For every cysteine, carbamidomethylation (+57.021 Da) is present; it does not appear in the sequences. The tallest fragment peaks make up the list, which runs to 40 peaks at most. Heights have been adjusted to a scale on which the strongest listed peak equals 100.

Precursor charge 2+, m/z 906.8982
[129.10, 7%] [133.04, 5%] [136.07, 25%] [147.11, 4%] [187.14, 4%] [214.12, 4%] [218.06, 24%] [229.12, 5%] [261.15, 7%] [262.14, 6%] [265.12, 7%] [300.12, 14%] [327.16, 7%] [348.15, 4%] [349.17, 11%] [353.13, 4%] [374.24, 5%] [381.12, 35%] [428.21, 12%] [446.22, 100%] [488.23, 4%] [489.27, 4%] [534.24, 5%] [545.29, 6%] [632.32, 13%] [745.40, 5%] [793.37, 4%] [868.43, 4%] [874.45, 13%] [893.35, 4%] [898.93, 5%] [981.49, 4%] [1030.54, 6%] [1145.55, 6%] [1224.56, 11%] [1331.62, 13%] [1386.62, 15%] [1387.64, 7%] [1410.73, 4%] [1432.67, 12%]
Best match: CGYTGEDGVEISVPSDK (confidence 99%)
Elemental formula: C75H117N19O31S | Calculated monoisotopic mass: 1811.7884 Da | Error: -3.6 ppm | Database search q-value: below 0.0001 | Protein match: Aminomethyltransferase (MEDL_8693, A0A8S3QDV7)
Peak assignments: y4+ = 446.22 | b3+ = 381.12 | immonium Y = 136.07 | b2+ = 218.06 | PSD internal = 300.12 | y6+ = 632.32 | y13+ = 1331.62 | y8+ = 874.45 | y4-H2O+ = 428.21 | y14+ = 1432.67 | y3+ = 349.17 | y1-H2O+ = 129.10 | YT internal = 265.12 | y10+ = 1030.54 | y5+ = 545.29 | y11+ = 1145.55 | y2+ = 262.14 | VE internal = 229.12 | a1+ = 133.04 | y7+ = 745.40 | y1+ = 147.11 | a3+ = 353.13

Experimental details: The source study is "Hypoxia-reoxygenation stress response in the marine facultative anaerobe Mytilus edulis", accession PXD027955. The sample was sourced from Mytilus edulis. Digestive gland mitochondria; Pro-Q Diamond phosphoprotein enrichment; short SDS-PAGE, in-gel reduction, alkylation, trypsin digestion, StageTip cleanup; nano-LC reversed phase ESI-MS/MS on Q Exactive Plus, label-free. Recorded for this sample: material: digestive gland mitochondria; extract: phosphoprotein enrichment; treatment: normoxic control. The peptides result from digestion with trypsin.